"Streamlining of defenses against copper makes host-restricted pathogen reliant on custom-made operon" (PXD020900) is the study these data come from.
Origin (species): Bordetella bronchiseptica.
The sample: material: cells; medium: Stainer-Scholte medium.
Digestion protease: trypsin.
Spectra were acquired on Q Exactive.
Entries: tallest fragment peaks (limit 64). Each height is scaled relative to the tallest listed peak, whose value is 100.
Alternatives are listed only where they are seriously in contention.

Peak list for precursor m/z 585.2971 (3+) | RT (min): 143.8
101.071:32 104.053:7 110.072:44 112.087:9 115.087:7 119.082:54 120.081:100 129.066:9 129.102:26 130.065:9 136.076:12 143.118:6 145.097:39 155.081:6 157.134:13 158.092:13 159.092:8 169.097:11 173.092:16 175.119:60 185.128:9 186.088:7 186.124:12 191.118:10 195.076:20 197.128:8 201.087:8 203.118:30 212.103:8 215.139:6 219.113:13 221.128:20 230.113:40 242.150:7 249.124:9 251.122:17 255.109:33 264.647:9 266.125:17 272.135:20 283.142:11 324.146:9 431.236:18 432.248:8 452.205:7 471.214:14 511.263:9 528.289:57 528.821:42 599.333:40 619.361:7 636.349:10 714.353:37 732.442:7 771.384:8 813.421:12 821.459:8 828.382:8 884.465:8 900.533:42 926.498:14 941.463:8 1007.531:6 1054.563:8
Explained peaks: 101.071 = Imm-Q | 110.072 = Imm-H | 112.087 = Imm-R-NH3 | 120.081 = Imm-F | 155.081 = int. PG | 158.092 = y1-NH3 | 159.092 = Imm-W | 169.097 = int. AP | 175.119 = y1 | 186.088 = int. GQ | 212.103 = b2-H2O | 230.113 = b2 | 242.150 = int. QL | 264.647 = y5++ | 266.125 = int. HQ | 283.142 = int. PGQ | 324.146 = int. WH | 431.236 = y4 | 452.205 = int. WHQ | 471.214 = int. FWH | 511.263 = y5-NH3 | 528.289 = y5 | 714.353 = y7 | 813.421 = y8 | 828.382 = b6 | 926.498 = y9 | 941.463 = b7 | 1054.563 = y10
Shortlist:
1) TQFWHQLVDAPGQAR 99%
Mods: none
Precursor mass error: -0.1 ppm
Matched intensity: 49%
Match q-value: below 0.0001
Protein match: Periplasmic nitrate reductase (napA, Q7WIQ1)
Protein positions: 543-557
Residues the ladder does not order: T1-Q2, F3-H5, D9-A10, G12-A14